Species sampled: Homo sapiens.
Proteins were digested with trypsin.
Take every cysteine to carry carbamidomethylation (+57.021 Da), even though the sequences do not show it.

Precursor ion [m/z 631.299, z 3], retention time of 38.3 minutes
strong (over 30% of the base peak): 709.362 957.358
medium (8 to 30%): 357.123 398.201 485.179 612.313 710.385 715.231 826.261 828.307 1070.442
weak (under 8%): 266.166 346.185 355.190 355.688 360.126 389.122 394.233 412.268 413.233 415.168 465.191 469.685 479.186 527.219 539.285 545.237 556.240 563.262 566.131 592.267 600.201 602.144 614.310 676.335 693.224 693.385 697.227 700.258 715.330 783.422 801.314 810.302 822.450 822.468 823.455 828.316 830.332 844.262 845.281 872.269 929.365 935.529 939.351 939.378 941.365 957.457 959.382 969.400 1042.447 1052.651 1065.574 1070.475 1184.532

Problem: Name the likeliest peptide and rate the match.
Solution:
- IY[Phospho]GADDIELLPEAQHK (99%)

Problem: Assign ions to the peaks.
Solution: 357.123: b2+, 485.179: b4+, 600.201: b5+, 612.313: y5+, 697.227: b6-H2O+, 709.362: y6+, 715.231: b6+, 810.302: b7-H2O+, 822.450: y7+, 828.316: b7+, 929.365: a8+, 935.529: y8+, 939.351: b8-H2O+, 957.358: b8+, 1042.447: a9+, 1070.442: b9+

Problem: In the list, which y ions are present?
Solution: y5, y6, y7 and y8.

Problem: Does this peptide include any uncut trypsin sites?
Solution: Zero.

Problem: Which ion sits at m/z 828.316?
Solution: It is b7+ at m/z 828.316: the first 7 residues (IYGADDI), charge 1+.

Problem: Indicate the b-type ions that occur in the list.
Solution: b2, b4, b5, b6, b7, b8 and b9.